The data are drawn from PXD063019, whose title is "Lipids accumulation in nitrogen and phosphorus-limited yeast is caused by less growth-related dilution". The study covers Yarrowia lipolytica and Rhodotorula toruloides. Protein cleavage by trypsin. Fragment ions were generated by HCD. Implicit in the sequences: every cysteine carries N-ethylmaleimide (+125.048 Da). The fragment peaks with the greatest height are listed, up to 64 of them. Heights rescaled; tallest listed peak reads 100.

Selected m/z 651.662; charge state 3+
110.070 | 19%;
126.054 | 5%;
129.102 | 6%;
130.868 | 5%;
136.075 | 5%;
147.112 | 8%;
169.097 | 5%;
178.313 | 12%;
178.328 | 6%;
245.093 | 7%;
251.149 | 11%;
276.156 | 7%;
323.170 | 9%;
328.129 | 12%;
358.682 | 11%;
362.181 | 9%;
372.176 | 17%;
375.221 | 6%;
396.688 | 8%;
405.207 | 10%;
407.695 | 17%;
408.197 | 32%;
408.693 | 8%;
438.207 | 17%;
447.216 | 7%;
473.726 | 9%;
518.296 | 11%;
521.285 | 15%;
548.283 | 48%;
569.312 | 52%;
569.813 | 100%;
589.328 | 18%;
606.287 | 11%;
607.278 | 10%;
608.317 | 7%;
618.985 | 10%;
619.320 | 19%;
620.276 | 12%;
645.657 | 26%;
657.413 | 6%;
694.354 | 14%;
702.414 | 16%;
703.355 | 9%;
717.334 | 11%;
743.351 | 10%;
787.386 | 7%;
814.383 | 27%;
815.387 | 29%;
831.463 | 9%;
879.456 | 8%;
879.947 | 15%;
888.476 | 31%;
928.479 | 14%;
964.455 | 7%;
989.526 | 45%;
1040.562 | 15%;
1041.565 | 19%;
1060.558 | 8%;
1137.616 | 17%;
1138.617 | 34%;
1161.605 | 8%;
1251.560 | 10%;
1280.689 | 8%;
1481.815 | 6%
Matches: {"HLEPAPM(+15.99)TATGELALTER": "near certain, 99%"}
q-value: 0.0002
Annotated peaks:
110.070 | 19% "immonium H";
126.054 | 5% "unassigned";
129.102 | 6% "unassigned";
130.868 | 5% "unassigned";
136.075 | 5% "unassigned";
147.112 | 8% "unassigned";
169.097 | 5% "unassigned";
178.313 | 12% "unassigned";
178.328 | 6% "unassigned";
245.093 | 7% "unassigned";
251.149 | 11% "b2";
276.156 | 7% "unassigned";
323.170 | 9% "b6^2";
328.129 | 12% "unassigned";
358.682 | 11% "unassigned";
362.181 | 9% "b3-H2O";
372.176 | 17% "unassigned";
375.221 | 6% "unassigned";
396.688 | 8% "b7^2";
405.207 | 10% "y3";
407.695 | 17% "unassigned";
408.197 | 32% "unassigned";
408.693 | 8% "unassigned";
438.207 | 17% "b8-H2O^2";
447.216 | 7% "b8^2";
473.726 | 9% "b9-H2O^2";
518.296 | 11% "y4";
521.285 | 15% "unassigned";
548.283 | 48% "b5";
569.312 | 52% "unassigned";
569.813 | 100% "unassigned";
589.328 | 18% "y5";
606.287 | 11% "unassigned";
607.278 | 10% "unassigned";
608.317 | 7% "unassigned";
618.985 | 10% "unassigned";
619.320 | 19% "unassigned";
620.276 | 12% "unassigned";
645.657 | 26% "precursor-H2O^3";
657.413 | 6% "unassigned";
694.354 | 14% "y13-H2O^2";
702.414 | 16% "y6";
703.355 | 9% "y13^2";
717.334 | 11% "unassigned";
743.351 | 10% "unassigned";
787.386 | 7% "y15^2";
814.383 | 27% "unassigned";
815.387 | 29% "unassigned";
831.463 | 9% "y7";
879.456 | 8% "unassigned";
879.947 | 15% "unassigned";
888.476 | 31% "y8";
928.479 | 14% "unassigned";
964.455 | 7% "b9";
989.526 | 45% "y9";
1040.562 | 15% "unassigned";
1041.565 | 19% "unassigned";
1060.558 | 8% "y10";
1137.616 | 17% "unassigned";
1138.617 | 34% "unassigned";
1161.605 | 8% "y11";
1251.560 | 10% "b12";
1280.689 | 8% "unassigned";
1481.815 | 6% "unassigned"